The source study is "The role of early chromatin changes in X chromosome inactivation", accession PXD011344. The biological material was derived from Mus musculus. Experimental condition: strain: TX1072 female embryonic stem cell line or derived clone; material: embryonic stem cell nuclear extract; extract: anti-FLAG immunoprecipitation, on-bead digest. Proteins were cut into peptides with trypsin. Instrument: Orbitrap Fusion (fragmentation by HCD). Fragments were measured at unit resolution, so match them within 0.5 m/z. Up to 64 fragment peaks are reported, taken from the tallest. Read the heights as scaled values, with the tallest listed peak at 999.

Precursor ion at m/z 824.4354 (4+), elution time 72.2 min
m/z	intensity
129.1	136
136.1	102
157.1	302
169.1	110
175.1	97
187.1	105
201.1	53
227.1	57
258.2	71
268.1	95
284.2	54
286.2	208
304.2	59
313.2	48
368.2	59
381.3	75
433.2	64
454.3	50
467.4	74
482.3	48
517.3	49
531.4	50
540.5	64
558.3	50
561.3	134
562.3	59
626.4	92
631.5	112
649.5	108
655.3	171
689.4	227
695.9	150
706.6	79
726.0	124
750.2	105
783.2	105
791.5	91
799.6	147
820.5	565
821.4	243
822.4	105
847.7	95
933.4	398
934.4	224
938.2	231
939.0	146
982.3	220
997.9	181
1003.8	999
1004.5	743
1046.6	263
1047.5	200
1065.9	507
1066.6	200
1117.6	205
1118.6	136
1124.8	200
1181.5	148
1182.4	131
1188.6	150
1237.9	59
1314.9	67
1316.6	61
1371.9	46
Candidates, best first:
- VGEPVALSEEERLKLAQQQAALLMQQEER with an M+1 precursor: 85%
Modified residues: none; Molecular formula: C140H237N41O48S; Explained intensity: 62%; Cleavages seen: 16 of 28; Protein: Splicing factor 3B subunit 2 (Sf3b2, Q3UJB0); Species: Mus musculus; Neutral mass: 3293.712 Da (M+1 peak); Order taken from the database: P4-V5, A6-L7, S8-Q18
Annotation:
129.1	136	a2
136.1	102	unassigned
157.1	302	b2
169.1	110	unassigned
175.1	97	y1
187.1	105	unassigned
201.1	53	unassigned
227.1	57	unassigned
258.2	71	a3
268.1	95	b3-H2O
284.2	54	unassigned
286.2	208	b3
304.2	59	y2
313.2	48	unassigned
368.2	59	unassigned
381.3	75	unassigned
433.2	64	y3
454.3	50	a5
467.4	74	y7²⁺
482.3	48	b5
517.3	49	unassigned
531.4	50	unassigned
540.5	64	unassigned
558.3	50	unassigned
561.3	134	y4
562.3	59	y4+i
626.4	92	unassigned
631.5	112	unassigned
649.5	108	unassigned
655.3	171	unassigned
689.4	227	y5
695.9	150	unassigned
706.6	79	unassigned
726.0	124	unassigned
750.2	105	b21³⁺
783.2	105	unassigned
791.5	91	unassigned
799.6	147	unassigned
820.5	565	y6
821.4	243	y6+i
822.4	105	unassigned
847.7	95	unassigned
933.4	398	y7
934.4	224	y7+i
938.2	231	y24³⁺
939.0	146	unassigned
982.3	220	unassigned
997.9	181	unassigned
1003.8	999	y26³⁺
1004.5	743	unassigned
1046.6	263	y8
1047.5	200	y8+i
1065.9	507	y28³⁺
1066.6	200	unassigned
1117.6	205	y9
1118.6	136	y9+i
1124.8	200	b21²⁺
1181.5	148	b22²⁺
1182.4	131	unassigned
1188.6	150	y10
1237.9	59	b23²⁺
1314.9	67	y22²⁺
1316.6	61	y11
1371.9	46	unassigned